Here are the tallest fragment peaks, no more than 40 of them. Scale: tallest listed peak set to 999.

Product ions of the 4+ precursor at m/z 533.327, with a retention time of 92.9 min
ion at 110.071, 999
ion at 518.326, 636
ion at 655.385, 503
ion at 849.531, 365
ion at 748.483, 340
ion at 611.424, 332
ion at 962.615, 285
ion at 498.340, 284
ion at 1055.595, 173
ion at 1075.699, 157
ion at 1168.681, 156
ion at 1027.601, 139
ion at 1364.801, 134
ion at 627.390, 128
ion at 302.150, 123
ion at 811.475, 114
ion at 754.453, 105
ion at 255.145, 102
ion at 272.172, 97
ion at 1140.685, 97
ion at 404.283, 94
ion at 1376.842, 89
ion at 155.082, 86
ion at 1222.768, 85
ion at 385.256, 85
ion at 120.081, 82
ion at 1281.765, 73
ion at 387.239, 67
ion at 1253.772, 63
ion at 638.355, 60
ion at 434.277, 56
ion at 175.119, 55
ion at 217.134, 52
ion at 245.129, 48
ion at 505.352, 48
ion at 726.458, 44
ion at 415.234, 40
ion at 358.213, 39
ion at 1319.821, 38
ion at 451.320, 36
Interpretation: [TMTpro]-VNHVGPFLLTHLLLPR [firm]
Elemental formula: C95[13C]7H165N25[15N]2O22; Matched intensity: 97%; Cleavages seen: 15 of 15
Fragment assignments:
ion at 110.071, 999 "immonium H"
ion at 518.326, 636 "b2"
ion at 655.385, 503 "b3"
ion at 849.531, 365 "y7"
ion at 748.483, 340 "y6"
ion at 611.424, 332 "y5"
ion at 962.615, 285 "y8"
ion at 498.340, 284 "y4"
ion at 1055.595, 173 "b7"
ion at 1075.699, 157 "y9"
ion at 1168.681, 156 "b8"
ion at 1027.601, 139 "a7"
ion at 1364.801, 134 "b10-18"
ion at 627.390, 128 "a3"
ion at 302.150, 123 "GPF internal"
ion at 811.475, 114 "b5"
ion at 754.453, 105 "b4"
ion at 255.145, 102 "y2-17"
ion at 272.172, 97 "y2"
ion at 1140.685, 97 "a8"
ion at 404.283, 94 "b1"
ion at 1376.842, 89 "y12"
ion at 155.082, 86 "GP internal"
ion at 1222.768, 85 "y10"
ion at 385.256, 85 "y3"
ion at 120.081, 82 "immonium F"
ion at 1281.765, 73 "b9"
ion at 387.239, 67 "unknown"
ion at 1253.772, 63 "a9"
ion at 638.355, 60 "b3-17"
ion at 434.277, 56 "unknown"
ion at 175.119, 55 "y1"
ion at 217.134, 52 "PF-28 internal"
ion at 245.129, 48 "PF internal"
ion at 505.352, 48 "unknown"
ion at 726.458, 44 "a4"
ion at 415.234, 40 "GPFL internal"
ion at 358.213, 39 "PFL internal"
ion at 1319.821, 38 "y11"
ion at 451.320, 36 "unknown"

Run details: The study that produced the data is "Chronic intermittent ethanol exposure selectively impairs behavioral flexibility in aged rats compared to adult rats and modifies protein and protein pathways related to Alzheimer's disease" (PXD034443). The biological source of the sample is Rattus norvegicus. Conditions of this sample: material: hippocampus; time: young adult (8 weeks old at start); tmt mix: ethanol gavage and water gavage rats; fraction: 9. Proteolysis: trypsin. Acquired on Q Exactive HF.